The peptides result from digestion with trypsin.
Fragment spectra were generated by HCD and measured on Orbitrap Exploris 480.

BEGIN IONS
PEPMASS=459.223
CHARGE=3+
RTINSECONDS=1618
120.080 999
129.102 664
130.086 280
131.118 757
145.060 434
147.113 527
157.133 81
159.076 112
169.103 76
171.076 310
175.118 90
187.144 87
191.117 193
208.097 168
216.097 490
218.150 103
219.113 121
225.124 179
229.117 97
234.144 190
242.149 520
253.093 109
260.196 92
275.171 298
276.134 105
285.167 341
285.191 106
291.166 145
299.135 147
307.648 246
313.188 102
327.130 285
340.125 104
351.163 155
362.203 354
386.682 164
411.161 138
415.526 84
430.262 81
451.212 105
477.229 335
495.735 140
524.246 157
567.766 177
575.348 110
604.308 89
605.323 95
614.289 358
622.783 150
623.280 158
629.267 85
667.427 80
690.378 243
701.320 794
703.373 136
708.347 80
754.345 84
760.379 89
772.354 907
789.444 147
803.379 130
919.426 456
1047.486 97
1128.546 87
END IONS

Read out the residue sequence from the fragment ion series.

Neutral mass 1374.647 Da (precursor m/z 459.223, 3+).

Reading the y ions from the C-terminus, with water plus a proton (19.018) as the start:
y1 147.113: +128.095 = K
y2 234.144: +87.031 = S
y3 291.166: +57.022 = G
y4 362.203: +71.037 = A
y5 477.229: +115.026 = D
y6 614.289: +137.060 = H
y7 701.320: +87.031 = S
y8 772.354: +71.034 = A
y9 919.426: +147.072 = F
y ion 1047.486: +128.060 = a mass that would fit Q, or A + G
Delta (MH+ - last y): 328.17 = residues left unassigned

Stepping through the b ions from the N-terminus, beginning from a proton (1.007):
b2 242.149: +241.142 = a mass that would fit L/I + Q
b ion 604.308: +362.159 = residues left unassigned

b 242.149 plus y 1047.486 differs from the neutral mass plus two protons by 87.03 = S

What the steps support is [gap 241.142]S[gap 128.060]FASHDAGSK; they leave the rest open.

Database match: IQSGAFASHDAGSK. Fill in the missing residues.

- IQ: calculated 241.143, observed 241.142
- GA: calculated 128.059, observed 128.060
Total: 1374.653 Da calculated, 1374.647 Da from the precursor.

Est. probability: 99%
Ions assigned: y1 147.113 | y2 234.144 | y3 291.166 | y4 362.203 | y5 477.229 | y6 614.289 | y6²⁺ 307.648 | y7 701.320 | y7²⁺ 351.163 | y8 772.354 | y8²⁺ 386.682 | y9 919.426 | y10²⁺ 495.735 | y11 1047.486 | y11²⁺ 524.246 | y12²⁺ 567.766 | b2 242.149 | b6 604.308 | y1-H2O 129.102 | y1-NH3 130.086 | y6-NH3²⁺ 299.135 | y8-H2O 754.345 | y9-H2O²⁺ 451.212 | y13-H2O²⁺ 622.783 | y13-NH3²⁺ 623.280 | b2-NH3 225.124 | int SG 145.060 | int AS 159.076 | int AF-CO 191.117 | int QS 216.097 | int AF 219.113 | int HD 253.093 | int GAF 276.134 | int SHD 340.125 | int ASHD 411.161 | imm(F) 120.080